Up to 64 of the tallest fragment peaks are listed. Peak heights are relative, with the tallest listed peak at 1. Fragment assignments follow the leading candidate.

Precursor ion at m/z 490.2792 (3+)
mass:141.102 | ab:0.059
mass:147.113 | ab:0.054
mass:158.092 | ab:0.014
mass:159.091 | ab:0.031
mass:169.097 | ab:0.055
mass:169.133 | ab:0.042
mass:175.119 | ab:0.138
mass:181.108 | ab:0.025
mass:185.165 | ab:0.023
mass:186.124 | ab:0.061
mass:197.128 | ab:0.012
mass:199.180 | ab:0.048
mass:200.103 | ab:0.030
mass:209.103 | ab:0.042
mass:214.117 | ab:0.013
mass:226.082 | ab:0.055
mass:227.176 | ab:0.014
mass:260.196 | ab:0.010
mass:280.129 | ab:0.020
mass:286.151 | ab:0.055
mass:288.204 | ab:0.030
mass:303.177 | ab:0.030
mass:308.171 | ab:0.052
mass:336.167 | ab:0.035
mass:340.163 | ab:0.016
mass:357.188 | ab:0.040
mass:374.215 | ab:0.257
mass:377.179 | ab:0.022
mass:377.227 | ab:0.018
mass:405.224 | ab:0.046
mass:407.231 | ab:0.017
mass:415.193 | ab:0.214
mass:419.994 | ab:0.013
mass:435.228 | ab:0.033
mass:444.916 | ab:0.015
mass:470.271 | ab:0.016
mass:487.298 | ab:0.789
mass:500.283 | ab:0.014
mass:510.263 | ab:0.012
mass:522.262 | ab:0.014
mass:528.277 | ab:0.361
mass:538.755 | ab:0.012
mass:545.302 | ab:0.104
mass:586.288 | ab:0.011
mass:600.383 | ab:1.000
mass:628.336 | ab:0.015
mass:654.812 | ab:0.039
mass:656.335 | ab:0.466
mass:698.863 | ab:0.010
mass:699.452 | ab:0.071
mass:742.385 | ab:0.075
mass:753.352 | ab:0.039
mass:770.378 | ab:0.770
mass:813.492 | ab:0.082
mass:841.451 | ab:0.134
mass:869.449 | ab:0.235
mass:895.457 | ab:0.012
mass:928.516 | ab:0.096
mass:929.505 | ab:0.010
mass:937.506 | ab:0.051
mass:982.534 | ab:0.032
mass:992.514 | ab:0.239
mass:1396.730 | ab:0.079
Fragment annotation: 175.119 is y1, 303.177 is y2, 374.215 is y3, 487.298 is y4, 600.383 is y5, 699.452 is y6, 813.492 is y7, 286.151 is b2, 415.193 is b3, 528.277 is b4, 656.335 is b5, 770.378 is b6, 869.449 is b7, 435.228 is b7^2, 982.534 is b8, 158.092 is y1-17, 357.188 is y3-17, 470.271 is y4-17, 510.263 is b4-18, 753.352 is b6-17, 377.179 is b6-17^2, 500.283 is a4, 742.385 is a6, 841.451 is a7, 186.124 is int. NV-28, 199.180 is int. II-28, 200.103 is int. AQ, 214.117 is int. NV, 227.176 is int. II
Possible peptides: {"REELQNVIIAQR": "99%"}
Modifications: none
Elemental formula: C62H109N21O20
Calculated mass: 1467.8158 Da
Share of listed intensity explained: 79%
Bonds covered: 10 of 11
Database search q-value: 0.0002
Measured neutral mass: 1467.816 Da

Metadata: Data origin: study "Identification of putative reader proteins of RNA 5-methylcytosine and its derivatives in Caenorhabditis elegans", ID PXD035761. Sample from Caenorhabditis elegans. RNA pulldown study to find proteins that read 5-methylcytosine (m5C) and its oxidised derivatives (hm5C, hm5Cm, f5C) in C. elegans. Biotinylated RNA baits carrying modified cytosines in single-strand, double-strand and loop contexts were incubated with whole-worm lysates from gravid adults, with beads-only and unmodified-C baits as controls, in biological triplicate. Conditions of this sample: material: whole worm lysate, RNA bait pulldown; time: gravid adult; medium: NGM plates with E. coli HB101. The proteins underwent trypsin digestion. Instrument: Q Exactive. Fragment peaks have been charge-reduced to 1+ wherever their charge could be determined.